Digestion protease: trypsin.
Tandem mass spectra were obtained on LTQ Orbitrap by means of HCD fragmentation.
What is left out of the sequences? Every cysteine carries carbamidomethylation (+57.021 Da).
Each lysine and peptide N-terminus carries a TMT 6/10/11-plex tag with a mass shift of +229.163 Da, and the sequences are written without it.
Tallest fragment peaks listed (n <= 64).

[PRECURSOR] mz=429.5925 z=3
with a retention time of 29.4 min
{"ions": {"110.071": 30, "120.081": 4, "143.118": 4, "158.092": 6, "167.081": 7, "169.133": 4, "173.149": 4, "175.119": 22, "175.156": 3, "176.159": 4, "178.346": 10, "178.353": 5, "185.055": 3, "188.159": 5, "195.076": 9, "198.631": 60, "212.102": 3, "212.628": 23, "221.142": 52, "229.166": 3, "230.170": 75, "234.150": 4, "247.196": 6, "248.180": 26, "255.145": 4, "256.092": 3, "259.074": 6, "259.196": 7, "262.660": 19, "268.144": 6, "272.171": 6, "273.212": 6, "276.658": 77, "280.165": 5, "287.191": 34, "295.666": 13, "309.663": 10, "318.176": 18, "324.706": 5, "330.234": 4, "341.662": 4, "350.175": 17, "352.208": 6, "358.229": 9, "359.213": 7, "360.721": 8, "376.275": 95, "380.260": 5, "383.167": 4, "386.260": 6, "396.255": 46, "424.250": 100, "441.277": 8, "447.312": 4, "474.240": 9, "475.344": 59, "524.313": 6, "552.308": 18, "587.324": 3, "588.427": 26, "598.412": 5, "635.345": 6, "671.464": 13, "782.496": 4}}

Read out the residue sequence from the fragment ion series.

Since the precursor at m/z 429.5925 has charge 3+, its neutral mass is 1285.756 Da.

Series: y; read from: C-terminus; start: water plus a proton (19.018):
y1 376.275: +357.257 = K(+229.16)
y2 475.344: +99.069 = V
y3 588.427: +113.083 = L/I
MH+ minus the last y ion: 698.34 = residues not identified by this step

Stepping through the b ions from the N-terminus, beginning from a proton (1.007):
b1 287.191: +286.184 = G with the terminal +229.16
b2 424.250: +137.059 = H
b3 552.308: +128.058 = Q

b 552.308 plus y 588.427 differs from the neutral mass plus two protons by 147.04 = M(+15.99)

Sequence matched: GHQM(ox)LVK (theoretical mass 1285.758 Da). Caveat: nothing in these steps tells L from I.

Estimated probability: 0.95
Fragment annotation:
- 110.07: imm H
- 212.63: b2 2+
- 230.17: intact tag
- 259.20: a1
- 268.14: b3-NH3 2+
- 276.66: b3 2+
- 287.19: b1
- 341.66: b4-NH3 2+
- 350.18: b4 2+
- 376.28: y1
- 396.26: a2
- 424.25: b2
- 475.34: y2
- 524.31: a3
- 552.31: b3
- 588.43: y3
- 635.35: b4-CH4SO
- 671.46: y4-CH4SO